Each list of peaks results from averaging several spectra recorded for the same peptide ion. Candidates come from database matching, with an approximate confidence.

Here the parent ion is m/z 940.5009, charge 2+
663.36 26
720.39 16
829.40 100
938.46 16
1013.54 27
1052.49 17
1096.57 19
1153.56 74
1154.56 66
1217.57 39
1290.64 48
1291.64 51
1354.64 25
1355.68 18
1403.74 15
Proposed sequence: AVEILHGM(ox)AIPIELSDR
Reliability: 0.90
PTMs: oxidation on M8; Elemental formula: C82H138N22O26S; Calculated monoisotopic mass: 1878.9873 Da; Intensity explained: 48%; Stretches of unproven order: A1-L5, P11-R17
Annotation:
663.36 26 b6
720.39 16 b7
829.40 100 y7
938.46 16 b9
1013.54 27 y9
1052.49 17 ?
1096.57 19 ?
1153.56 74 ?
1154.56 66 ?
1217.57 39 y11
1290.64 48 ?
1291.64 51 ?
1354.64 25 y12
1355.68 18 y12 isotope
1403.74 15 ?

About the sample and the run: In terms of species, the sample is from Zea mays. Which fragmentation method? HCD. MS2 resolution: low (0.5 m/z tolerance).